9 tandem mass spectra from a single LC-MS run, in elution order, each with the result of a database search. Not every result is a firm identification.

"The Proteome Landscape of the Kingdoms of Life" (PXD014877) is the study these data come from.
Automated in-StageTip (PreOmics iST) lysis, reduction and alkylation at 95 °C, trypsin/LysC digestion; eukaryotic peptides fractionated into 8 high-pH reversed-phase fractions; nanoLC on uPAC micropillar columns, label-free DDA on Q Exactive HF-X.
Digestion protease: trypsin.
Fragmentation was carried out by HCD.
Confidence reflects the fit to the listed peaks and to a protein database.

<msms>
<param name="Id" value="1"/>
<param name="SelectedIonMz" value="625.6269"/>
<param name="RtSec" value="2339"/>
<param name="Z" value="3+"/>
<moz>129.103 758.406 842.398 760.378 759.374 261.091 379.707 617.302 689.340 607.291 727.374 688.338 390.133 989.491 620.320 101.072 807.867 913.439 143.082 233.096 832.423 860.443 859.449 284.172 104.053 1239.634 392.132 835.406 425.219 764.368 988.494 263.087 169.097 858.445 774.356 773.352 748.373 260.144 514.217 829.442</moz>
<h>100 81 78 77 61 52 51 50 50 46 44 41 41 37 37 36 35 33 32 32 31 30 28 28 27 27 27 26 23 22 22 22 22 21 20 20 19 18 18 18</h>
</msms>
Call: KMPTEGESTADGSAEVHK via the M+1 peak
Posterior probability: 0.90
Neutral mass: 1873.859 Da (M+1 peak)
What each peak is: 104.053 imm M | 129.103 y1-H2O | 260.144 b2 | 284.172 y2 | 727.374 y7 | 773.352 b7 | 774.356 b7 13C | 807.867 y16²⁺ | 842.398 y8 | 913.439 y9

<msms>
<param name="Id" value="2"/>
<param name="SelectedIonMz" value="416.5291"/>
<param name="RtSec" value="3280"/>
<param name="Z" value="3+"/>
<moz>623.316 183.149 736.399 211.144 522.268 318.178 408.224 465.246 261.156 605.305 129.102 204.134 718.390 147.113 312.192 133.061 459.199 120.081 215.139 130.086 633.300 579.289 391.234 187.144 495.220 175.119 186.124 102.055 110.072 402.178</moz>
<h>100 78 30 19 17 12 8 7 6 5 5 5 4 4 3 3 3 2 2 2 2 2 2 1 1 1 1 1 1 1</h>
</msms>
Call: C(+57.02)NM(+15.99)PLSHPFK via the M+1 peak
Posterior probability: 0.25
Not ruled out: something unlisted [0.75]
Neutral mass: 1246.565 Da (M+1 peak)
What each peak is: 110.072 imm H | 120.081 imm F | 129.102 y1-H2O | 130.086 y1-NH3 | 147.113 y1 | 391.234 y3

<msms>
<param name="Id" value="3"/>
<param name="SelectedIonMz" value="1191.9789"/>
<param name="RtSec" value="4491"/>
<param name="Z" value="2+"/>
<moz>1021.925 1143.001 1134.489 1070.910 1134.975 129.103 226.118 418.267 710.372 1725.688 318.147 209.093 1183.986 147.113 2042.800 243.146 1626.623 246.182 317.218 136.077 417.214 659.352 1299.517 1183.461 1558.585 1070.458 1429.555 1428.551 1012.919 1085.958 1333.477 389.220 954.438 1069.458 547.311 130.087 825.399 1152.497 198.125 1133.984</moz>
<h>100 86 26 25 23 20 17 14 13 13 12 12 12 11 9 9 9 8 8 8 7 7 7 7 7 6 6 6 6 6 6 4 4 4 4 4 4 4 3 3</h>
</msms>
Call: NKPGYVS(+79.97)EEDDDEDYETAVK
Posterior probability: 0.95
Neutral mass: 2381.943 Da
What each peak is: 129.103 y1-H2O | 130.087 y1-NH3 | 136.077 imm Y | 147.113 y1 | 226.118 b2-NH3 | 243.146 b2 | 246.182 y2 | 317.218 y3 | 318.147 int(PGY) | 417.214 int(PGYV) | 418.267 y4 | 547.311 y5 | 659.352 b6 | 710.372 y6 | 825.399 y7 | 954.438 y8 | 1021.925 y18-H3PO4²⁺ | 1069.458 y9 | 1070.910 y18²⁺ | 1085.958 y19-H3PO4²⁺ | 1134.975 y19²⁺ | 1143.001 precursor-H3PO4²⁺ | 1183.461 precursor-NH3²⁺ | 1299.517 y11 | 1428.551 y12 | 1429.555 y12 13C | 1626.623 y14-H3PO4 | 1725.688 y15-H3PO4

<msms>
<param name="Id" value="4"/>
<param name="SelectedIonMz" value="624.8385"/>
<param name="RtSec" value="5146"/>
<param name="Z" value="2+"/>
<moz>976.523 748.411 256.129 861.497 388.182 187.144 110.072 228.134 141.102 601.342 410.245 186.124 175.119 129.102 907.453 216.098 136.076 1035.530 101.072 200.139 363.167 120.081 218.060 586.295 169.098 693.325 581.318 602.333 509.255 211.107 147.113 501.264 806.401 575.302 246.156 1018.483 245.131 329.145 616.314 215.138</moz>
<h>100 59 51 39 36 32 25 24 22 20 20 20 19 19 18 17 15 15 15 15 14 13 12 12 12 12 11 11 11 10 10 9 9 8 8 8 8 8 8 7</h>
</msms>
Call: SK(+57.02)DIFNQLAR
Posterior probability: 0.65
Not ruled out: (+57.02)-SKDIFNQLAR [0.10]; something unlisted [0.25]
Neutral mass: 1247.662 Da
What each peak is for the first candidate: 101.072 imm Q | 120.081 imm F | 175.119 y1 | 246.156 y2 | 256.129 b2-NH3 | 388.182 b3 | 501.264 b4 | 581.318 y9²⁺ | 601.342 y5 | 748.411 y6 | 861.497 y7 | 976.523 y8

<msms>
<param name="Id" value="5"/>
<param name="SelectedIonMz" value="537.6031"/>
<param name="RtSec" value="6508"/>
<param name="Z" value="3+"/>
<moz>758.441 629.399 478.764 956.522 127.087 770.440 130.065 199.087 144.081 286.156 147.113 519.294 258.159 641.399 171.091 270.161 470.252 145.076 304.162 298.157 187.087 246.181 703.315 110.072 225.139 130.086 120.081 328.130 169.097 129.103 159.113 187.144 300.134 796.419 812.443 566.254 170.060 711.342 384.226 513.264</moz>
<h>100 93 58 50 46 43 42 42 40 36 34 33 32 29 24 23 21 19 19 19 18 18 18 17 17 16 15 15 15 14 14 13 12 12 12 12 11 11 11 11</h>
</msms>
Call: LK(+57.02)DYAFIHFDER
Posterior probability: 0.35
Not ruled out: something unlisted [0.65]
Neutral mass: 1609.787 Da
What each peak is: 110.072 imm H | 120.081 imm F | 286.156 y2-H2O | 304.162 y2 | 566.254 y4 | 703.315 y5

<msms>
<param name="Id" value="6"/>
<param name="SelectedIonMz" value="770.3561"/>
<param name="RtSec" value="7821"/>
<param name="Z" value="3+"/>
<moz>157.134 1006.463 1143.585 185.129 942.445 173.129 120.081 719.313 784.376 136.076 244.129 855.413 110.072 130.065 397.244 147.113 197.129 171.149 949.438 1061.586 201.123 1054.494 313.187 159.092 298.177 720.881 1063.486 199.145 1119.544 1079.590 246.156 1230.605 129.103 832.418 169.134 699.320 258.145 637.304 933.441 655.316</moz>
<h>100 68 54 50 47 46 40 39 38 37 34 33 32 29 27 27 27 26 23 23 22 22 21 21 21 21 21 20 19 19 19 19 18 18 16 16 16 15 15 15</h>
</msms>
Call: AIEEGVNHMWTVSAFQQHPQ
Posterior probability: 0.90
Neutral mass: 2308.046 Da
What each peak is: 110.072 imm H | 120.081 imm F | 157.134 a2 | 159.092 imm W | 185.129 b2 | 244.129 y2 | 258.145 int(VSA) | 637.304 y5 | 784.376 y6 | 855.413 y7 | 942.445 y8

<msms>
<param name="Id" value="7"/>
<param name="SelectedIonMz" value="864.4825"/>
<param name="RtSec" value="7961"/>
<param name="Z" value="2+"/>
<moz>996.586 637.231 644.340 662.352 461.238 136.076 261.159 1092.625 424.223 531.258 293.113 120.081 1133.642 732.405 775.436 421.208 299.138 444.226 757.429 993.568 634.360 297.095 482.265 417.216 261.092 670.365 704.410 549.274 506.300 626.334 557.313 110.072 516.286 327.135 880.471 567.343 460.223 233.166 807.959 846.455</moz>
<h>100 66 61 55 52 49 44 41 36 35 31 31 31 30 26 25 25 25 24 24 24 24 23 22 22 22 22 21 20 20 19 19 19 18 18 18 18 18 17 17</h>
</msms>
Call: VYGTGALALYEKAEIK via the M+2 peak
Posterior probability: 0.50
Not ruled out: something unlisted [0.50]
Neutral mass: 1726.950 Da (M+2 peak)
What each peak is: 136.076 imm Y | 421.208 b4 | 460.223 b5-H2O | 531.258 b6-H2O | 549.274 b6 | 634.360 a7 | 644.340 b7-H2O | 662.352 b7 | 732.405 y14²⁺ | 846.455 b9 | 880.471 y7 | 993.568 y8

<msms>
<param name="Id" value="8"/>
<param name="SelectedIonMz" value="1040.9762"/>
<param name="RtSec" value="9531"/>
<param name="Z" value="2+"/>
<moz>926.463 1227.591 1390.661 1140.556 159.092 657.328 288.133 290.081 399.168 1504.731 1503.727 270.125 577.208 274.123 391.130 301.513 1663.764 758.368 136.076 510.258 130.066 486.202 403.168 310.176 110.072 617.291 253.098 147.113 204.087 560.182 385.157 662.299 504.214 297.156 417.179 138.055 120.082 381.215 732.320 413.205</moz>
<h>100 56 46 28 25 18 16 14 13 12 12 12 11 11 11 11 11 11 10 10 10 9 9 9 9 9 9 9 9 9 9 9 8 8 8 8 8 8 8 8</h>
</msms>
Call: WTEC(+57.02)LYSVDPATFEAYK via the M+1 peak
Posterior probability: 0.99
Neutral mass: 2079.938 Da (M+1 peak)
What each peak is: 120.082 imm F | 136.076 imm Y | 147.113 y1 | 159.092 imm W | 270.125 b2-H2O | 274.123 int(C(+57.02)L) | 288.133 b2 | 290.081 int(EC(+57.02)) | 310.176 y2 | 381.215 y3 | 385.157 int(EC(+57.02)L-H2O) | 391.130 int(TEC(+57.02)) | 399.168 b3-H2O | 403.168 int(EC(+57.02)L) | 417.179 b3 | 504.214 int(TEC(+57.02)L) | 510.258 y4 | 577.208 b4 | 617.291 int(PATFEA) | 657.328 y5 | 758.368 y6 | 926.463 y8 | 1140.556 y10 | 1227.591 y11 | 1390.661 y12 | 1503.727 y13 | 1504.731 y13 13C | 1663.764 y14

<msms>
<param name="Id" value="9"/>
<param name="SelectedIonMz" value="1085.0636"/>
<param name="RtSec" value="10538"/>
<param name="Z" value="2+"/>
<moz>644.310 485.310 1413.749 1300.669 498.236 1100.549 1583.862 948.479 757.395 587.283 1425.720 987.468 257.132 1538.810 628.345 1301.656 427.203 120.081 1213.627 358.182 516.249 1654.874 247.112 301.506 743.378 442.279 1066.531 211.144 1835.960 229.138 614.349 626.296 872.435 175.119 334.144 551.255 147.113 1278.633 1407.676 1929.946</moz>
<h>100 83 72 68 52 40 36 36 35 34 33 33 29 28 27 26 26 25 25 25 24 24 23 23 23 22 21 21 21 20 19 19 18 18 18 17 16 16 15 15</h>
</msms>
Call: DRGRPFQGQLSGLYYNGLK
Posterior probability: 0.35
Not ruled out: something unlisted [0.65]
Neutral mass: 2168.113 Da
What each peak is: 120.081 imm F | 147.113 y1 | 628.345 y11²⁺ | 757.395 y6